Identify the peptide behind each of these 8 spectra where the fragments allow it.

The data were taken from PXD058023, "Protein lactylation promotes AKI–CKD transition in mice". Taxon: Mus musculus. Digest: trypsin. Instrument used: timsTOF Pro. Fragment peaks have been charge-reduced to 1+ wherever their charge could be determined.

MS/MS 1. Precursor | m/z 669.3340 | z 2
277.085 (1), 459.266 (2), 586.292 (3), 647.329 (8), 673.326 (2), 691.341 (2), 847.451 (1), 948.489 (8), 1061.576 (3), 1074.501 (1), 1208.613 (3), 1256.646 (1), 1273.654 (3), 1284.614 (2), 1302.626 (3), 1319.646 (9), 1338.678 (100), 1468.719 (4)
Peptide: EM[+15.9949]IK[+86.0368]SGMNVAR, probability 90%
Neutral mass: 1336.653 Da
Residues whose order the peaks leave open: K4-S5, G6-M7, N8-R11
Interpreted peaks:
277.085 1 b2
459.266 2 y4
586.292 3 b4-H2O
647.329 8 y6
673.326 2 b5-H2O
691.341 2 ?
847.451 1 ?
948.489 8 y8
1061.576 3 y9
1074.501 1 b9-H2O
1208.613 3 y10
1256.646 1 ?
1273.654 3 ?
1284.614 2 ?
1302.626 3 ?
1319.646 9 ?
1338.678 100 ?
1468.719 4 ?

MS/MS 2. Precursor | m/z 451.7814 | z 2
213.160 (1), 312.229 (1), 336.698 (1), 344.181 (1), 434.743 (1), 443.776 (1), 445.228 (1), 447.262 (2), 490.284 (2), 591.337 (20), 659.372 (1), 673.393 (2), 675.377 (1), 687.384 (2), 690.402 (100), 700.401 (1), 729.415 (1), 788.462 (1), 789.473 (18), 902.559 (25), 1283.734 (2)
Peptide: LVVTKEK[+86.0368], probability 60%; else LVVTK[+86.0368]EK, probability 25%
The doubt is over which residue is modified.
Neutral mass: 901.548 Da
Interpreted peaks (best match):
213.160 1 b2
312.229 1 b3
336.698 1 y5-H2O^2
344.181 1 y2-H2O
434.743 1 ?
443.776 1 ?
445.228 1 ?
447.262 2 ?
490.284 2 y3
591.337 20 y4
659.372 1 ?
673.393 2 ?
675.377 1 ?
687.384 2 ?
690.402 100 y5
700.401 1 ?
729.415 1 ?
788.462 1 ?
789.473 18 y6
902.559 25 parent
1283.734 2 ?

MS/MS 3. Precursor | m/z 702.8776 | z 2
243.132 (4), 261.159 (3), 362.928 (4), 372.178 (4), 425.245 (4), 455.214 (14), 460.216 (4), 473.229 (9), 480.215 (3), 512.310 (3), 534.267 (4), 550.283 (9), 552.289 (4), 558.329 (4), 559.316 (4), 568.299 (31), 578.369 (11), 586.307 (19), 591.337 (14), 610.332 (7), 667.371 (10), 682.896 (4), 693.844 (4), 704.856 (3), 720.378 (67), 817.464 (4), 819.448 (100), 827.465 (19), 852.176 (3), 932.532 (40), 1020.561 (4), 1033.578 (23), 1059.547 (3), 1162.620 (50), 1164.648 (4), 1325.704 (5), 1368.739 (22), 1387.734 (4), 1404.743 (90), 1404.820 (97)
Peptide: EIETLVEEK[+86.0368]TK, probability 80%; else EIETLVEEKTK[+86.0368], probability 10%
The doubt is over which residue is modified.
Neutral mass: 1403.741 Da
Interpreted peaks (best match):
243.132 4 b2
261.159 3 ?
362.928 4 ?
372.178 4 b3
425.245 4 ?
455.214 14 b4-H2O
460.216 4 ?
473.229 9 b4
480.215 3 ?
512.310 3 ?
534.267 4 ?
550.283 9 ?
552.289 4 ?
558.329 4 ?
559.316 4 ?
568.299 31 b5-H2O
578.369 11 ?
586.307 19 b5
591.337 14 y4
610.332 7 ?
667.371 10 b6-H2O
682.896 4 ?
693.844 4 ?
704.856 3 ?
720.378 67 y5
817.464 4 ?
819.448 100 y6
827.465 19 ?
852.176 3 ?
932.532 40 y7
1020.561 4 ?
1033.578 23 y8
1059.547 3 ?
1162.620 50 y9
1164.648 4 ?
1325.704 5 ?
1368.739 22 ?
1387.734 4 ?
1404.743 90 parent
1404.820 97 ?

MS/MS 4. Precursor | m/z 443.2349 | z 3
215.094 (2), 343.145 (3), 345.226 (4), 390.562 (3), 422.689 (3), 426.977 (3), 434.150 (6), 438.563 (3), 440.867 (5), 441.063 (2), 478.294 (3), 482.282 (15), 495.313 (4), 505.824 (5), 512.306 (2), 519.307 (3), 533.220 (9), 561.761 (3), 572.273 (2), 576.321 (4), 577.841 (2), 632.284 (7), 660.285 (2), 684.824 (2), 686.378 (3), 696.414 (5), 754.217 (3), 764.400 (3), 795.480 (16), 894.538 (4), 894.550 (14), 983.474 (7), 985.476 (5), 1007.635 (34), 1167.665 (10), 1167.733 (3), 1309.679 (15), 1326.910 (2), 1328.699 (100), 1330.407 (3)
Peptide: C[+57.0215]C[+57.0215]IVVK[+86.0368]HLGR, probability 90%
Neutral mass: 1326.683 Da
Residues whose order the peaks leave open: L8-R10
Interpreted peaks:
215.094 2 ?
343.145 3 ?
345.226 4 y3
390.562 3 ?
422.689 3 ?
426.977 3 ?
434.150 6 b3
438.563 3 ?
440.867 5 ?
441.063 2 ?
478.294 3 ?
482.282 15 y4
495.313 4 ?
505.824 5 ?
512.306 2 ?
519.307 3 ?
533.220 9 b4
561.761 3 ?
572.273 2 ?
576.321 4 ?
577.841 2 ?
632.284 7 b5
660.285 2 ?
684.824 2 ?
686.378 3 ?
696.414 5 y5
754.217 3 ?
764.400 3 ?
795.480 16 y6
894.538 4 ?
894.550 14 y7
983.474 7 b7
985.476 5 ?
1007.635 34 y8
1167.665 10 y9
1167.733 3 ?
1309.679 15 ?
1326.910 2 ?
1328.699 100 ?
1330.407 3 ?

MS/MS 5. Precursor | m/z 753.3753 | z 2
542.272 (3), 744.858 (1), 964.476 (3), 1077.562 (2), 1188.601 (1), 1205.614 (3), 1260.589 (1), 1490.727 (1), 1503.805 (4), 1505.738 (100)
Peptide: YHQIGSGK[+86.0368]C[+57.0215]EIK, probability 35%; else something else, probability 65%
Neutral mass: 1504.736 Da
Interpreted peaks:
542.272 3 b4
744.858 1 parent-NH3^2
964.476 3 y8
1077.562 2 y9
1188.601 1 y10-NH3
1205.614 3 y10
1260.589 1 ?
1490.727 1 ?
1503.805 4 ?
1505.738 100 parent

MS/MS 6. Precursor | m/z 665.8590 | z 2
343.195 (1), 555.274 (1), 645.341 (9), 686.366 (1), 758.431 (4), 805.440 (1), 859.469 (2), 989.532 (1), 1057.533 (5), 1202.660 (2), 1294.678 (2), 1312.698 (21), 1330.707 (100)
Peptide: EK[+86.0368]QTIHSVFR, probability 35%; else something else, probability 65%
Neutral mass: 1329.703 Da
Interpreted peaks:
343.195 1 ?
555.274 1 b4-H2O
645.341 9 y5
686.366 1 b5
758.431 4 y6
805.440 1 ?
859.469 2 y7
989.532 1 ?
1057.533 5 ?
1202.660 2 ?
1294.678 2 ?
1312.698 21 ?
1330.707 100 parent

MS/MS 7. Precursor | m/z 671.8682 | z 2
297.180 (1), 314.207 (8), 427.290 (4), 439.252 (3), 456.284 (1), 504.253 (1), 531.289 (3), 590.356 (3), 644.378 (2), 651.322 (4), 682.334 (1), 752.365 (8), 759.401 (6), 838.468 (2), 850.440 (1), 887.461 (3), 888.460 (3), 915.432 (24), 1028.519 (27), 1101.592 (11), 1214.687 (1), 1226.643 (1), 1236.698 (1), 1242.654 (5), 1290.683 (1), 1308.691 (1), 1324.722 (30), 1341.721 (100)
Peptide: QIK[+86.0368]QDLDQLR, probability 40%; else something else, probability 60%
Neutral mass: 1341.722 Da
Interpreted peaks:
297.180 1 ?
314.207 8 ?
427.290 4 ?
439.252 3 b3-NH3
456.284 1 b3
504.253 1 ?
531.289 3 y4
590.356 3 ?
644.378 2 y5
651.322 4 ?
682.334 1 ?
752.365 8 ?
759.401 6 y6
838.468 2 ?
850.440 1 ?
887.461 3 y7
888.460 3 y7 13C
915.432 24 ?
1028.519 27 ?
1101.592 11 y8
1214.687 1 y9
1226.643 1 ?
1236.698 1 ?
1242.654 5 ?
1290.683 1 ?
1308.691 1 ?
1324.722 30 ?
1341.721 100 ?

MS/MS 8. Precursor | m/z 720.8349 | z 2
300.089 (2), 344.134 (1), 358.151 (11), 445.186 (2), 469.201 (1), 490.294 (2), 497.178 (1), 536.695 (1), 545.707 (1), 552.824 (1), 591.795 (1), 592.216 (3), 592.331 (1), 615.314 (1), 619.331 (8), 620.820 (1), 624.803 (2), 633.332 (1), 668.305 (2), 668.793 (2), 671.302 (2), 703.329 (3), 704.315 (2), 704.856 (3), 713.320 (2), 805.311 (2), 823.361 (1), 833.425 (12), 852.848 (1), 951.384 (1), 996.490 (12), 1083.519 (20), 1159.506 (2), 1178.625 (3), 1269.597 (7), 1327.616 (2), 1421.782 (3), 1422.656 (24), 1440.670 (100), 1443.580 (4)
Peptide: NGWSYDVEEK[+86.0368]K, probability 80%; else NGWSYDVEEKK[+86.0368], probability 5%
The doubt is over which residue is modified.
Neutral mass: 1439.655 Da
Interpreted peaks (best match):
300.089 2 ?
344.134 1 ?
358.151 11 b3
445.186 2 b4
469.201 1 ?
490.294 2 ?
497.178 1 ?
536.695 1 ?
545.707 1 ?
552.824 1 ?
591.795 1 ?
592.216 3 ?
592.331 1 ?
615.314 1 ?
619.331 8 y4
620.820 1 ?
624.803 2 ?
633.332 1 ?
668.305 2 ?
668.793 2 ?
671.302 2 ?
703.329 3 ?
704.315 2 ?
704.856 3 ?
713.320 2 ?
805.311 2 b7-NH3
823.361 1 ?
833.425 12 y6
852.848 1 ?
951.384 1 b8
996.490 12 y7
1083.519 20 y8
1159.506 2 ?
1178.625 3 ?
1269.597 7 y9
1327.616 2 ?
1421.782 3 ?
1422.656 24 ?
1440.670 100 parent
1443.580 4 ?